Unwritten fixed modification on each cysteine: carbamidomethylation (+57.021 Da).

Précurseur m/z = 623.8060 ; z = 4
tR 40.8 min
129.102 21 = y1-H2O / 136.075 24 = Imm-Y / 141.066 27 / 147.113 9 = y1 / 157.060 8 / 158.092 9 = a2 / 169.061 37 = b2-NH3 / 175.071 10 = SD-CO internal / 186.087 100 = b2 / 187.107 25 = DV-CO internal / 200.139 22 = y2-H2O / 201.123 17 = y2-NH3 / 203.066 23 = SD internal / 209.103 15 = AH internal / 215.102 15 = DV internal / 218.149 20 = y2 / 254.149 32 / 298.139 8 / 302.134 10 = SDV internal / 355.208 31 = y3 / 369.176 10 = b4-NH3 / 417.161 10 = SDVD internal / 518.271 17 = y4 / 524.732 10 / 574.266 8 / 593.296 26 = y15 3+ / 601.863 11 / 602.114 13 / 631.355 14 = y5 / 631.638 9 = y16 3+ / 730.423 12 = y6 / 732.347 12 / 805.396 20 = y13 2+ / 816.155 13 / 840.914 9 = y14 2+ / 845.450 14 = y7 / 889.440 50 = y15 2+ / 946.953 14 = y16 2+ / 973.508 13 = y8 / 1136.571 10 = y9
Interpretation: ANISDVDPAHAQHYQDVLYHAK (0.99)
Formula: C110H162N32O35; Bond coverage: 14 of 21; Protein: Ras GTPase-activating-like protein IQGAP2 (IQGAP2, Q13576); Protein's organism: Homo sapiens; Measured neutral mass: 2491.195 Da; Order taken from the database: A1-N2, I3-V6, H10-H13

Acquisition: The analysed material came from Homo sapiens. Dissociation method: HCD.